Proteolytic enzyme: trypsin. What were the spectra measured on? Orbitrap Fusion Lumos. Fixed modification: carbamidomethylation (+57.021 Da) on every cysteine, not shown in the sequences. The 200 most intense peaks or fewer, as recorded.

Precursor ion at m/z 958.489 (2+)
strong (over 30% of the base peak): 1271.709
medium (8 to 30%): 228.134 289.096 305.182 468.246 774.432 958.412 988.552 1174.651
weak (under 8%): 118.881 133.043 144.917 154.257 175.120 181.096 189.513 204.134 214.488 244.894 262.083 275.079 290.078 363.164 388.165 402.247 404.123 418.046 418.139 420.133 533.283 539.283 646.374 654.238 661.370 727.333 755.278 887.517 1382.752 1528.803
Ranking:
1) LNCEQPSVTLQLMNIR: confident
Chemical formula: C80H138N24O26S2 | Monoisotopic mass: 1914.9656 Da | Bond coverage: 11 of 15 | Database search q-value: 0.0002 | Precursor neutral mass: 1914.963 Da
Annotation:
y1 175.120
y3 402.247
y4 533.283
y5 646.374
y6 774.432
y7 887.517
y8 988.552
y10 1174.651
y11 1271.709
y13 1528.803
b2 228.134
b3 388.165
y12-NH3 1382.752
int(CE-CO) 262.083
int(NC) 275.079
int(CE) 290.078
int(NCE) 404.123
int(CEQ) 418.139
C(cam) immonium 133.043